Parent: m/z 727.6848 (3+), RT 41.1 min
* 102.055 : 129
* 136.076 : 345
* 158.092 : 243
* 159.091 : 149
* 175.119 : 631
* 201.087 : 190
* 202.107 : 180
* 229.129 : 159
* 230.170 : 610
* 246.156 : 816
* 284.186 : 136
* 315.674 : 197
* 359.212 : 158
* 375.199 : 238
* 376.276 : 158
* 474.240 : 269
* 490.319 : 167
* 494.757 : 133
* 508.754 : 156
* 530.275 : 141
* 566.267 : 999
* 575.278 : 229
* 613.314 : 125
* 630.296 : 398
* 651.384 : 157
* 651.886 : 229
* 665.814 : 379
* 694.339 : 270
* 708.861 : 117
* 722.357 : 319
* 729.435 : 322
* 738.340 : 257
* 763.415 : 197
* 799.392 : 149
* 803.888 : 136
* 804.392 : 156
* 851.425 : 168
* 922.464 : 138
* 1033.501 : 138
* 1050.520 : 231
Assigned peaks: 566.267 is b7++ | 246.156 is y2 | 175.119 is y1 | 230.170 is tag ion | 630.296 is b8++ | 665.814 is b9++ | 136.076 is imm Y | 722.357 is b10++ | 474.240 is b2 | 738.340 is y6 | 158.092 is y1-NH3 | 375.199 is y3 | 1050.520 is y9 | 575.278 is y5 | 315.674 is b3++ | 201.087 is int. AE | 851.425 is y7 | 229.129 is y2-NH3 | 359.212 is b1 | 508.754 is b6++ | 804.392 is b11++ M+1 | 159.091 is imm W | 799.392 is b4-NH3 | 1033.501 is y9-NH3 | 922.464 is y8 | 803.888 is b11++ | 102.055 is imm E | 613.314 is b3-NH3
Hits: {"(tmt)-EDRWAEDQALYAEEAR": "confident, 99%"}
Modifications: a TMT 6/10/11-plex tag on the N-terminus
Elemental formula: C91[13C]4H142N25[15N]O33
Precursor error: -0.5 ppm
Intensity explained: 79%
Bonds covered: 12 of 15
Protein match: Synemin (Synm, Q70IV5)
Protein's organism: Mus musculus
Precursor neutral mass: 2180.033 Da
Order taken from the database: W4-E6, A12-E13

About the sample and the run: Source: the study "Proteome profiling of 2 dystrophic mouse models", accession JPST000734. The sample is from Mus musculus. Recorded for this sample: strain: C57BL/6 background; material: tibialis anterior muscle; health: mixed: healthy and Duchenne muscular dystrophy models; time: 16 weeks of age; multiplexed genotypes: wild type, mdx, mdx52 (3 mice each); fraction: IEF fraction 16. Peptides were produced with trypsin as the protease. Precursors were fragmented using HCD; instrument: Q Exactive.